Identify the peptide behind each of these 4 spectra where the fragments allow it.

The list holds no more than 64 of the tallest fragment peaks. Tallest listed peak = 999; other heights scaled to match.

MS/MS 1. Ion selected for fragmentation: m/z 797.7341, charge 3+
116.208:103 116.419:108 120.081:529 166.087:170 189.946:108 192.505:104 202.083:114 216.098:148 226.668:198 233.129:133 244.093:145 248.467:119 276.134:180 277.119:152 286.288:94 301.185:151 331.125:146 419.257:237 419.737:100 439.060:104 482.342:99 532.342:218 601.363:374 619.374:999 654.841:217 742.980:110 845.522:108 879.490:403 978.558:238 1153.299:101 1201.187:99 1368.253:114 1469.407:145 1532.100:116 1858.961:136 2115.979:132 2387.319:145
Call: [TMTpro]-NLSPYVSNELLEEAFSQF
P(correct): 90%
Other candidates: n/a
Mass error: -6.8 ppm
Protein match: Splicing factor, proline- and glutamine-rich (SFPQ, P23246)
Protein's organism: Homo sapiens
Stretches of unproven order: P4-Y5, S7-Q17
Explained peaks:
120.081  F immonium
166.087  y1
202.083  internal-SN
216.098  internal-SQ
244.093  internal-NE
276.134  y2-H2O
277.119  y2-NH3
331.125  internal-SNE
419.257  b1
532.342  b2
601.363  b3-H2O
619.374  b3
879.490  b5
978.558  b6

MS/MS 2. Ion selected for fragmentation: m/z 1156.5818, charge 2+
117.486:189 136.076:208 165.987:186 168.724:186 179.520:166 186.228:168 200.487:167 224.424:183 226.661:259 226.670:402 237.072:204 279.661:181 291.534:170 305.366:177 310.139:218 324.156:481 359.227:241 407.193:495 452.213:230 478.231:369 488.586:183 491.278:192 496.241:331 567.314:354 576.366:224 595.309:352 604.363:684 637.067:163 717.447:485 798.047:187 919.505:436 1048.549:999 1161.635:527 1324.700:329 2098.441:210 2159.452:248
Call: [TMTpro]-EGILSDEIYC[Methylthio]PPETAVLL
P(correct): 90%
Other candidates: n/a
Mass error: -7.0 ppm
Protein match: Ezrin (EZR, P15311)
Protein's organism: Homo sapiens
Stretches of unproven order: E1-G2, S5-D6, C10-L18
Explained peaks:
136.076  Y immonium
324.156  internal-PPE
491.278  b2
496.241  internal-PPETA
576.366  a3
595.309  internal-PPETAV
604.363  b3
717.447  b4
919.505  b6
1048.549  b7
1161.635  b8
1324.700  b9

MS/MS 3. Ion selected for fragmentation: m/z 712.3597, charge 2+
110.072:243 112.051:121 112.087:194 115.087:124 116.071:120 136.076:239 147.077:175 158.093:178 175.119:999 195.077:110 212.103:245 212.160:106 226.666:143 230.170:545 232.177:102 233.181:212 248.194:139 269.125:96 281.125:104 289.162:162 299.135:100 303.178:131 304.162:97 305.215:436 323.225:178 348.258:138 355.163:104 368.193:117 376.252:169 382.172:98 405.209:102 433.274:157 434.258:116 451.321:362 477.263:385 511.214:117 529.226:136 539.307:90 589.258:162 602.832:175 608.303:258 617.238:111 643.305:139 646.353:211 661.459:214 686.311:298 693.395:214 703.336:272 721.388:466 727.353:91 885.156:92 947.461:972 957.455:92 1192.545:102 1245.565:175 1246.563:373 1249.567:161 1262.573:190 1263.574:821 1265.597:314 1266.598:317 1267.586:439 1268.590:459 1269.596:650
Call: [TMTpro]-GDMLPNSTER
P(correct): 99%
Other candidates: n/a
Mass error: -3.5 ppm
Stretches of unproven order: G1-D2, P5-S7
Explained peaks:
112.087  R-NH3 immonium
158.093  y1-NH3
175.119  y1
281.125  internal-PNS-H2O
299.135  internal-PNS
304.162  y2
305.215  cleaved tag
405.209  y3
477.263  b2
529.226  internal-PNSTE
589.258  y5-NH3
608.303  b3
686.311  y6-NH3
693.395  a4
703.336  y6
721.388  b4
947.461  y8

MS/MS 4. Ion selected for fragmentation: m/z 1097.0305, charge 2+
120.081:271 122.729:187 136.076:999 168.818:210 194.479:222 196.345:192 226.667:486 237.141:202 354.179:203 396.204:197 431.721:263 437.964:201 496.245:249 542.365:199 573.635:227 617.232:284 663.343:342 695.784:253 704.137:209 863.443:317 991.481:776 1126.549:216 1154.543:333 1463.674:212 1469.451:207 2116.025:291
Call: [TMTpro]-WGDAGAEYVVESTGVFTT
P(correct): 60%
Other candidates: n/a
Explained peaks:
120.081  F immonium
136.076  Y immonium
663.343  b3
991.481  b7
1126.549  a8
1154.543  b8

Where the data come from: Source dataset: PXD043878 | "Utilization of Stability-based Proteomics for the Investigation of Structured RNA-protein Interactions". Taxon: Homo sapiens. The peptides result from digestion with trypsin. The mass spectrometer used was Orbitrap Exploris 480, with HCD as the fragmentation method.